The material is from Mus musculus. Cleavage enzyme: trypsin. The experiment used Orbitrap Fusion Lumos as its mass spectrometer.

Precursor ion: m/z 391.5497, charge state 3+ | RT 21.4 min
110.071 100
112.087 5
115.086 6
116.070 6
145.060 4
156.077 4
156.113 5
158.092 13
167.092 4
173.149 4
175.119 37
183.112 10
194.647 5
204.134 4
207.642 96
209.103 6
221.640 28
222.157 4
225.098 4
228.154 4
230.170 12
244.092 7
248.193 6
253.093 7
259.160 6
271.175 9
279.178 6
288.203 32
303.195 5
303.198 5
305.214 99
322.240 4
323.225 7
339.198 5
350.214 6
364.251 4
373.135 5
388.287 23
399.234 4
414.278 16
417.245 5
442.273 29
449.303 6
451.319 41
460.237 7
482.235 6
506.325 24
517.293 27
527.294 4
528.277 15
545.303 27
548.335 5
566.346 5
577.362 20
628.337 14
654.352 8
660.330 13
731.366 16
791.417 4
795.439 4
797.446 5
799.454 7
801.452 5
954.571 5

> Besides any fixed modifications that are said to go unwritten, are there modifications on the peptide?
Yes, the peptide has a TMTpro tag on the N-terminus.

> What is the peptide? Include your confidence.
{"[+304.2071]-HADQEIR": "confident, 99%"}

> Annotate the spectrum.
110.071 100 immonium H
112.087 5 immonium R-NH3
115.086 6 unknown
116.070 6 unknown
145.060 4 unknown
156.077 4 unknown
156.113 5 unknown
158.092 13 y1-NH3+
167.092 4 unknown
173.149 4 unknown
175.119 37 y1+
183.112 10 unknown
194.647 5 unknown
204.134 4 unknown
207.642 96 unknown
209.103 6 unknown
221.640 28 b1++
222.157 4 unknown
225.098 4 unknown
228.154 4 unknown
230.170 12 unknown
244.092 7 unknown
248.193 6 unknown
253.093 7 unknown
259.160 6 unknown
271.175 9 y2-NH3+
279.178 6 unknown
288.203 32 y2+
303.195 5 unknown
303.198 5 unknown
305.214 99 tag ion
322.240 4 unknown
323.225 7 unknown
339.198 5 unknown
350.214 6 unknown
364.251 4 unknown
373.135 5 internal DQE
388.287 23 unknown
399.234 4 y3-H2O+
414.278 16 a1+
417.245 5 y3+
442.273 29 b1+
449.303 6 unknown
451.319 41 unknown
460.237 7 unknown
482.235 6 unknown
506.325 24 unknown
517.293 27 unknown
527.294 4 y4-H2O+
528.277 15 y4-NH3+
545.303 27 y4+
548.335 5 unknown
566.346 5 unknown
577.362 20 unknown
628.337 14 b3+
654.352 8 unknown
660.330 13 y5+
731.366 16 y6+
791.417 4 unknown
795.439 4 unknown
797.446 5 unknown
799.454 7 unknown
801.452 5 unknown
954.571 5 unknown

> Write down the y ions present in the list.
y1, y2, y3, y4, y5 and y6.